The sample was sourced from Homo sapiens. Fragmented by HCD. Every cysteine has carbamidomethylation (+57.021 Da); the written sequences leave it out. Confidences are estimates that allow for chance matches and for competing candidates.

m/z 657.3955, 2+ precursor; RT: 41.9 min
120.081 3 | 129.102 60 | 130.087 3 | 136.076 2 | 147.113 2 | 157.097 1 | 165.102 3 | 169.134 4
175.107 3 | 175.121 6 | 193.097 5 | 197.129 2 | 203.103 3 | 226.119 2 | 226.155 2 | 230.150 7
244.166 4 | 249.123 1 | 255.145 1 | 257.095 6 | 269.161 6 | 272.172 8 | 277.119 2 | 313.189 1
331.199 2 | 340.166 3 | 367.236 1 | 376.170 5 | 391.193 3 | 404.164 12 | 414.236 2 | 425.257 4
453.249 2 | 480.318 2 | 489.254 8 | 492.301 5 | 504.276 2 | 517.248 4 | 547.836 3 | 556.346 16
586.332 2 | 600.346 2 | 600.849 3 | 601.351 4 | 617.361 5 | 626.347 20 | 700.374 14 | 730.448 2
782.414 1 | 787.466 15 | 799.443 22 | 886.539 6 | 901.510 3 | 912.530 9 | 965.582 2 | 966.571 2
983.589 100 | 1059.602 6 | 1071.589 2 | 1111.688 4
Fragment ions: y1 175.121, y3 391.193, y4 504.276, y5 617.361, y6 730.448, y7 787.466, y8 886.539, y9 983.589, y9^2 492.301, y10 1111.688, y10^2 556.346, b2 203.103, b3 331.199, y5-NH3 600.346, y9-H2O 965.582, y9-NH3 966.571, y10-NH3^2 547.836, b3-H2O 313.189, a2 175.107, int(VG-CO) 129.102, int(VG) 157.097, int(PV-CO) 169.134, int(PV) 197.129, int(KP) 226.155, int(TK) 230.150, int(PVGL) 367.236, int(PVGLL) 480.318
Leading candidate: TTKPVGLLLSER
Match probability: 99%
Alternatives: none
Modifications: none; Monoisotopic mass: 1312.7715 Da; Precursor error: +3.8 ppm; Explained intensity: 60%; Backbone bonds with an ion: 9 of 11; From protein: BRCA2 and CDKN1A-interacting protein (BCCIP, Q9P287); Location: 172-183; Observed mass: 1312.776 Da